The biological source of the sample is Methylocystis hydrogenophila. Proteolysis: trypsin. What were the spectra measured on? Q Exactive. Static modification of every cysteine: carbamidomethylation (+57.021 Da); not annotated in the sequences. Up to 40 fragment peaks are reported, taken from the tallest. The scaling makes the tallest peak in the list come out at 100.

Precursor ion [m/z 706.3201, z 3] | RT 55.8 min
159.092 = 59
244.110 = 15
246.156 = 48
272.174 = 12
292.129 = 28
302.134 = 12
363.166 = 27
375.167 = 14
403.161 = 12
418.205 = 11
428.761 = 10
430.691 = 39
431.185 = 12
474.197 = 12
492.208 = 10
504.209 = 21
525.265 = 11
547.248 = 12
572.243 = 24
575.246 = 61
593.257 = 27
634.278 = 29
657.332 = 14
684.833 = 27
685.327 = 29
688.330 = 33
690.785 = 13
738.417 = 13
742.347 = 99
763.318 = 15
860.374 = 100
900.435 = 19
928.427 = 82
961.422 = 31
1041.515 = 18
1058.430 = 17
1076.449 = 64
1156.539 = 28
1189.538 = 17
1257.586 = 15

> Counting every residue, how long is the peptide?
Residues: 19.

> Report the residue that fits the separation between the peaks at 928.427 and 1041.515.
A difference of 113.088 is observed; it matches leucine or isoleucine (L/I), residue mass 113.084.

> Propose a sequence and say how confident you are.
RGDENIGWIDTPESEGDAR [99%]

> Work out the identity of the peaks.
y8 (860.374), b7 (742.347), b8 (928.427), y10 (1076.449), Imm-W (159.092), y2 (246.156), y8(2+) (430.691), y9 (961.422), b6 (685.327), y6 (634.278), b10 (1156.539), b7-NH3(2+) (363.166), b5 (572.243), a8 (900.435), b9 (1041.515), y11 (1189.538), y10-H2O (1058.430), y7 (763.318), b11 (1257.586), int(GW) (244.110), a6 (657.332), y5 (547.248), y4 (418.205)